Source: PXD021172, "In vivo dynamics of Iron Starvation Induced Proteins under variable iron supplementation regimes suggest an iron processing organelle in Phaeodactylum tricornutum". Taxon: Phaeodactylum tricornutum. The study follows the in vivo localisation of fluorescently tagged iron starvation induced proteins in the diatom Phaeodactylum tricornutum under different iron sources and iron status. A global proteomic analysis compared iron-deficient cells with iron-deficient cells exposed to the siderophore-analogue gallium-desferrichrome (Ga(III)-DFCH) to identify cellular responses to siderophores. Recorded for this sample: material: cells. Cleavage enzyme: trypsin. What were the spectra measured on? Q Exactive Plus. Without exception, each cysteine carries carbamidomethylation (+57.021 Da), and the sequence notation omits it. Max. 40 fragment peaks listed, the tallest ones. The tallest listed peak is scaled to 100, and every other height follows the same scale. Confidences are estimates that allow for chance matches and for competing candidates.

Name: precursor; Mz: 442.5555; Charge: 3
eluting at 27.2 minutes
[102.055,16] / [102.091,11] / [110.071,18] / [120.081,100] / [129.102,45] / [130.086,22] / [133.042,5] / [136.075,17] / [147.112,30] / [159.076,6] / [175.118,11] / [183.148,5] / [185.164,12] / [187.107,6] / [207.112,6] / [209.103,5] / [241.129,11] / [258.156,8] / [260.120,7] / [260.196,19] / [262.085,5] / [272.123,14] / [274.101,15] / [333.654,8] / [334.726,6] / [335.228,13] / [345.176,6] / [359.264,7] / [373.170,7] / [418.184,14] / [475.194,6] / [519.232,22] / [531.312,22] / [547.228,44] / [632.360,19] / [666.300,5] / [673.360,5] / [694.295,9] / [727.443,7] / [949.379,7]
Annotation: 147.112 is y1 +K | 260.196 is y2 +L | 359.264 is y3 +V | 531.312 is y5 +GD | 632.360 is y6 +T | 258.156 is b2 +TR | 418.184 is b3 +C | 547.228 is b4 +E | 694.295 is b5 +F | 129.102 is y1-H2O | 130.086 is y1-NH3 | 241.129 is b2-NH3 | 949.379 is b8-H2O | 475.194 is b8-H2O²⁺ | 519.232 is a4 | 666.300 is a5 | 159.076 is int. TG | 272.123 is int. GDV | 274.101 is int. TGD | 373.170 is int. TGDV | 102.055 is imm(E) | 120.081 is imm(F) | 133.042 is imm(C(cam))
Candidate peptides:
1. TRCEFTGDVLK	99%
Error: +0.1 ppm | Intensity explained: 75% | Bonds covered: 8 of 10 | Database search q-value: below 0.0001 | Protein match: Vacuolar proton pump subunit B (PHATRDRAFT_24978, B7FQQ8) | Position in protein: 96-106 | Order not shown by the fragments: T1-R2, G7-D8